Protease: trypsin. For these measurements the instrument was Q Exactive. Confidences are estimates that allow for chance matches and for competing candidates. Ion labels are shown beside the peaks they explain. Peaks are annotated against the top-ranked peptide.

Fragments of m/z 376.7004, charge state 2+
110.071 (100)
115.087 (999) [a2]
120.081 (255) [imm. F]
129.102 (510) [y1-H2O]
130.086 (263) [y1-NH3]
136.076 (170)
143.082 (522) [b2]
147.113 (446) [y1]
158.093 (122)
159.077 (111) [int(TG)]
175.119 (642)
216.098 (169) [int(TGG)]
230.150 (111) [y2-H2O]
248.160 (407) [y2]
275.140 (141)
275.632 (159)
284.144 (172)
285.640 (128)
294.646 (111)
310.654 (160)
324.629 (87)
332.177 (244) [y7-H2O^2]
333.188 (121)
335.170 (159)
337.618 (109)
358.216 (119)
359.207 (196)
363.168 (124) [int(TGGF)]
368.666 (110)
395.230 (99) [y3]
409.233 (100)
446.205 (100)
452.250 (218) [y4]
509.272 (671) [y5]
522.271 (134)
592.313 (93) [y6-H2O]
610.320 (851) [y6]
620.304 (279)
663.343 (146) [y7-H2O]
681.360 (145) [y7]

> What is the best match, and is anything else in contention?
AATGGFTK 99%

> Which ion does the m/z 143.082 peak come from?
You are looking at b2 at m/z 143.082, which corresponds to the first 2 residues (AA), charge 1+.